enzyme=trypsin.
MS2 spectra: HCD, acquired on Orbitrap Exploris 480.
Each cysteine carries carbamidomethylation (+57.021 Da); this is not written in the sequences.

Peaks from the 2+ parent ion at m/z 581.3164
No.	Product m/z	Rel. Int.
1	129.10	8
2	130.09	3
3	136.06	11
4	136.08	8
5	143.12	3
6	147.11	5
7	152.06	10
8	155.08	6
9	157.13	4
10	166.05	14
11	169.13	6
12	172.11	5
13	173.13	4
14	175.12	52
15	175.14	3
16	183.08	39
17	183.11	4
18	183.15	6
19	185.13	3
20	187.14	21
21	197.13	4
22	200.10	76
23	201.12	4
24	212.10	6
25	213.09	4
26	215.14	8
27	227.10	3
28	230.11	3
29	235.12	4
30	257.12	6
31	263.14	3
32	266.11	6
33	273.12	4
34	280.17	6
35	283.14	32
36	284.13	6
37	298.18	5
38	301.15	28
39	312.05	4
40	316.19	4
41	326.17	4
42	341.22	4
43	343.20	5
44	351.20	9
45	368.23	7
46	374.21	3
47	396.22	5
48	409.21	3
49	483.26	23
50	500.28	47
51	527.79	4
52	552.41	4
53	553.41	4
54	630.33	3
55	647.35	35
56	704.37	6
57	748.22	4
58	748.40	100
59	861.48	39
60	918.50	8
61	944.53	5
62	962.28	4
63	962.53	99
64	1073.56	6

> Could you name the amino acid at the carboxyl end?
R = arginine.

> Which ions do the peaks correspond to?
a2 (172.11), y1 (175.12), b2-NH3 (183.08), TI-CO internal (187.14), TI-H2O internal (197.13), b2 (200.10), QT-H2O internal (212.10), TI internal (215.14), QT internal (230.11), y2-NH3 (273.12), b3-H2O (283.14), b3-NH3 (284.13), TIT-H2O internal (298.18), b3 (301.15), TIT internal (316.19), PLD internal (326.17), QTI internal (343.20), b4-H2O (396.22), y4-NH3 (483.26), y4 (500.28), y5-NH3 (630.33), y5 (647.35), y6 (748.40), y7 (861.48), y8-H2O (944.53), y8 (962.53), y9-NH3 (1073.56)

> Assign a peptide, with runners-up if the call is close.
- AQTITFPLDR	high, 99%